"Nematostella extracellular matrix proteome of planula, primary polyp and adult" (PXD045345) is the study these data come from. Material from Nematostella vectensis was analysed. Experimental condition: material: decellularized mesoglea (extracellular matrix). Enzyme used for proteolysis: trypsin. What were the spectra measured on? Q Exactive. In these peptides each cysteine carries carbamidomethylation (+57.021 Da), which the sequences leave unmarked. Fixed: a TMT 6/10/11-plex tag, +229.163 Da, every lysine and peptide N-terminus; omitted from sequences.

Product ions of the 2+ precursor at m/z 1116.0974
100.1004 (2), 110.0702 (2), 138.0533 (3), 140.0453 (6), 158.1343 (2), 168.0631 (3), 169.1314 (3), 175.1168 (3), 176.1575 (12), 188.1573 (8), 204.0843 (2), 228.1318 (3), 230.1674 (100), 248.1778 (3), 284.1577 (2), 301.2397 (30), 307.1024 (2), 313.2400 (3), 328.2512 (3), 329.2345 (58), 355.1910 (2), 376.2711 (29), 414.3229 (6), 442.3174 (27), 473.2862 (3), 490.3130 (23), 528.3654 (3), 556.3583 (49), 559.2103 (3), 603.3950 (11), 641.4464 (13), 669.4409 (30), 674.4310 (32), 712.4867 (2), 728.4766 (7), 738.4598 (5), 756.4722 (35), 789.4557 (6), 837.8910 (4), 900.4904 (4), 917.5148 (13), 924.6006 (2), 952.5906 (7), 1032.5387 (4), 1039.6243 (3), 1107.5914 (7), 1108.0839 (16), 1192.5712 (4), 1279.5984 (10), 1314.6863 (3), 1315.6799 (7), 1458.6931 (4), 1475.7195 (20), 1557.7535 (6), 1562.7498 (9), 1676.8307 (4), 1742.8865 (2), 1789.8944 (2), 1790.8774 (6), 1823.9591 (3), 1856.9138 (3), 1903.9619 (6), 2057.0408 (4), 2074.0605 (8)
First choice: VINLSPVSCDQDALNK [0.99]
Precursor error: -10.3 ppm | Cleavages seen: 14 of 15 | From protein: Uncharacterized protein (NEMVEDRAFT_v1g221287, A7T2A4) | Protein positions: 827-842 | Order not shown by the fragments: P6-V7
Peak labels:
mz,ion
376.2711,y1
490.3130,y2
603.3950,y3
674.4310,y4
789.4557,y5
917.5148,y6
1032.5387,y7
1192.5712,y8
1279.5984,y9
1475.7195,y11
1562.7498,y12
329.2345,b1
442.3174,b2
556.3583,b3
669.4409,b4
756.4722,b5
952.5906,b7
1039.6243,b8
1314.6863,b10
1557.7535,b12
473.2862,y2-NH3
900.4904,y6-NH3
1458.6931,y11-NH3
738.4598,b5-H2O
301.2397,a1
414.3229,a2
528.3654,a3
641.4464,a4
728.4766,a5
924.6006,a7
1107.5914,p-NH3++
228.1318,int IN
284.1577,int SPV
559.2103,int PVSCD
230.1674,cleaved tag
1108.0839,p-NH3++ iso1